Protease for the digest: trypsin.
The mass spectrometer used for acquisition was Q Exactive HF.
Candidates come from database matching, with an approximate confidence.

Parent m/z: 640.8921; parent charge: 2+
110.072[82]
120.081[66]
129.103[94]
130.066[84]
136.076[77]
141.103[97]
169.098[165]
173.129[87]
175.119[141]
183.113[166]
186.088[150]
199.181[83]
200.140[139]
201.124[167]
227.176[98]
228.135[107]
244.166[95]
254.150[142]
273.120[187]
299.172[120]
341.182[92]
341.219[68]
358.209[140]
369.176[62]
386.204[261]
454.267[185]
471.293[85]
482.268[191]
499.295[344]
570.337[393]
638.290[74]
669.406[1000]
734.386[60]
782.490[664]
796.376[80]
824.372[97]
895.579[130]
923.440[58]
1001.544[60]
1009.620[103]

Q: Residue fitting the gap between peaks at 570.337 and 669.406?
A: Gap: 99.069 | Match: valine (V) | Residue mass: 99.068

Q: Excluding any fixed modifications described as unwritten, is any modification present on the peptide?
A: No modification to report.

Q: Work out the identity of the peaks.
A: {"175.119": "y1", "570.337": "y5", "669.406": "y6", "895.579": "y8", "1009.620": "y9", "201.124": "b2", "386.204": "b4", "183.113": "b2-H2O", "254.150": "b3-H2O", "369.176": "b4-NH3", "173.129": "a2", "244.166": "a3", "358.209": "a4", "141.103": "AP-CO internal", "169.098": "AP internal", "186.088": "AN internal", "199.181": "LI-CO internal", "200.140": "NL-CO internal", "227.176": "LI internal", "228.135": "NL internal", "273.120": "SAN internal", "299.172": "ANL internal", "341.219": "NLI internal"}

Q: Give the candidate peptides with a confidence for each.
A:
* LSANLIVAPNLR (0.99)

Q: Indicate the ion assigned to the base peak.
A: Ion y6 is the peak at m/z 669.406: the last 6 residues (VAPNLR), charge 1+.

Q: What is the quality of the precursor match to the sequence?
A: m/z (calc) = 640.8879; error = +6.6 ppm.

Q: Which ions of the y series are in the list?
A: y1, y5, y6, y8 and y9.

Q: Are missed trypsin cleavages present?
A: Zero missed sites.